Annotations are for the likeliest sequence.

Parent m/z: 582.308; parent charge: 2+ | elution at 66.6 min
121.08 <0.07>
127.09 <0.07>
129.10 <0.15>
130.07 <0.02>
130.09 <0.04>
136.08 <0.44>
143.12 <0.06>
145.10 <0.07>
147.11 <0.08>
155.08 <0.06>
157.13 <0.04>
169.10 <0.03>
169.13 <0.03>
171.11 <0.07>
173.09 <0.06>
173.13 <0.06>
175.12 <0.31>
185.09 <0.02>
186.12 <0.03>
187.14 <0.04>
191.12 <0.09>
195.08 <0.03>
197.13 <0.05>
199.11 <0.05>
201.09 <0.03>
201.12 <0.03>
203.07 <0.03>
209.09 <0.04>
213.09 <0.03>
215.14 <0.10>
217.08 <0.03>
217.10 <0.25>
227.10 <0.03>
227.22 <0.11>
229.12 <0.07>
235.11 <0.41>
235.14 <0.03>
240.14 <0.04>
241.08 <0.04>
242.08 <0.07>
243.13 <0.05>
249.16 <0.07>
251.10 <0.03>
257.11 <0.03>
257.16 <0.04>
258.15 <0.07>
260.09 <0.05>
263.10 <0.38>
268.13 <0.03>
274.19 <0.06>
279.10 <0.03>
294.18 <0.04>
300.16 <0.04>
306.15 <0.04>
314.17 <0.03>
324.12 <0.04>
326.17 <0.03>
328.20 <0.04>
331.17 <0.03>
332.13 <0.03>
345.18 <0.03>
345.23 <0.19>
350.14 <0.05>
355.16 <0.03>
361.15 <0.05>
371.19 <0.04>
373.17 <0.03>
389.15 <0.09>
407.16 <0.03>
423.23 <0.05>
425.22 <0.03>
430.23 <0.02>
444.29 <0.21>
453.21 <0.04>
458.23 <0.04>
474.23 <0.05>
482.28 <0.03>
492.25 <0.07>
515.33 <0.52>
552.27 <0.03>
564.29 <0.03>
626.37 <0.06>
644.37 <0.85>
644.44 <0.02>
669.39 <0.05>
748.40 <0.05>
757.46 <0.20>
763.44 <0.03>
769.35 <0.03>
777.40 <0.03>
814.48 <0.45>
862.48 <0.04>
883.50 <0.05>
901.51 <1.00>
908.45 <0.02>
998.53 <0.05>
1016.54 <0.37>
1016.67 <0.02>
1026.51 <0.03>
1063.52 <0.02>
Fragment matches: 175.12 y1 +R | 274.19 y2 +V | 345.23 y3 +A | 444.29 y4 +V | 515.33 y5 +A | 644.37 y6 +E | 757.46 y7 +L | 814.48 y8 +G | 901.51 y9 +S | 1016.54 y10 +D | 263.10 b2 +FD | 350.14 b3 +S | 407.16 b4 +G | 257.16 y2-NH3 | 328.20 y3-NH3 | 626.37 y6-H2O | 883.50 y9-H2O | 998.53 y10-H2O | 332.13 b3-H2O | 389.15 b4-H2O | 235.11 a2 | 143.12 GL-CO internal | 171.11 GL internal | 173.09 EA-CO internal | 201.09 EA internal | 203.07 DS internal | 215.14 LE-CO internal | 240.14 SGL-H2O internal | 242.08 DSG-H2O internal | 243.13 LE internal | 258.15 SGL internal | 260.09 DSG internal | 300.16 GLE internal | 314.17 LEA internal | 371.19 GLEA internal | 373.17 DSGL internal
Ranked matches: {"FDSGLEAVAVR": "99%"}
Modified residues: none
Calculated mass: 1162.5982 Da
Backbone bonds with an ion: 10 of 10
Protein's organism: Danio rerio
Precursor neutral mass: 1162.601 Da
Residues the ladder does not order: none

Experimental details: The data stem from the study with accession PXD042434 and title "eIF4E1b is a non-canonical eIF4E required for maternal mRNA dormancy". The sample comes from Danio rerio. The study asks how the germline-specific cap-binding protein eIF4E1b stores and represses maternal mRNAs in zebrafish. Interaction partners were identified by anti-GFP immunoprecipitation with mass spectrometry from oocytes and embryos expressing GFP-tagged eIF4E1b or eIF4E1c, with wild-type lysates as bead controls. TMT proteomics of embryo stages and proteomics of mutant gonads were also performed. Protease used: trypsin. Spectra were acquired by HCD fragmentation.